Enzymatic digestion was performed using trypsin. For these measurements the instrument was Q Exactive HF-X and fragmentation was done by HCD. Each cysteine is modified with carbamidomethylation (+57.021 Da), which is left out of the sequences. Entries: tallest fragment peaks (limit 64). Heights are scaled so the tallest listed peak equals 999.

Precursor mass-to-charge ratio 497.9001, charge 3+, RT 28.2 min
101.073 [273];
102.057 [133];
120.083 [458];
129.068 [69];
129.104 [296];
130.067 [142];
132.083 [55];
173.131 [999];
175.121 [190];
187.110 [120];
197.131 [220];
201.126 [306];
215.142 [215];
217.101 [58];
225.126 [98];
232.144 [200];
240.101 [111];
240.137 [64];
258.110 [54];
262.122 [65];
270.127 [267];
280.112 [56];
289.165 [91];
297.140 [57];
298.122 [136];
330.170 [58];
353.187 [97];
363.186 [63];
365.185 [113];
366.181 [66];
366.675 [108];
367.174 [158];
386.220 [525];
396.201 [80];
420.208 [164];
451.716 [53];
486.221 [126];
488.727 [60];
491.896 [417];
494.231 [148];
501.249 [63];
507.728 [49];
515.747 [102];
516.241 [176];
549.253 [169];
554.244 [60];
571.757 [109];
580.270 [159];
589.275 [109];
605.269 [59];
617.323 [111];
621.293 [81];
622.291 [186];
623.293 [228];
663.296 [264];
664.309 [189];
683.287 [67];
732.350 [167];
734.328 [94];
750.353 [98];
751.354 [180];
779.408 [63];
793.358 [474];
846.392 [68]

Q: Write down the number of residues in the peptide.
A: Residues: 11.

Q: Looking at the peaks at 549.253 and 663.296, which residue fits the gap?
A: Delta = 114.043; match: asparagine (N) (residue mass 114.043).

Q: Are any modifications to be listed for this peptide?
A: No, nothing to report.

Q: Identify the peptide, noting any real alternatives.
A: QWEQEKNEMNR
Est. probability: 0.99

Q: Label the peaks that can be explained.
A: a1 101.073, imm E 102.057, y1 175.121, y2 289.165, b2-H2O 297.140, b2-NH3 298.122, y6(2+) 396.201, y3 420.208, y7-H2O(2+) 451.716, precursor-H2O(3+) 491.896, y8-H2O(2+) 515.747, y8-NH3(2+) 516.241, y4 549.253, b4-H2O 554.244, y9-H2O(2+) 580.270, y9(2+) 589.275, y5 663.296, b5-H2O 683.287
Another precursor seems to contribute: TVEYDPNR, 2+, precursor 497.24. Ions: b2 201.126, b3 330.170, y3 386.220, y4 501.249, y5 664.309, y6 793.358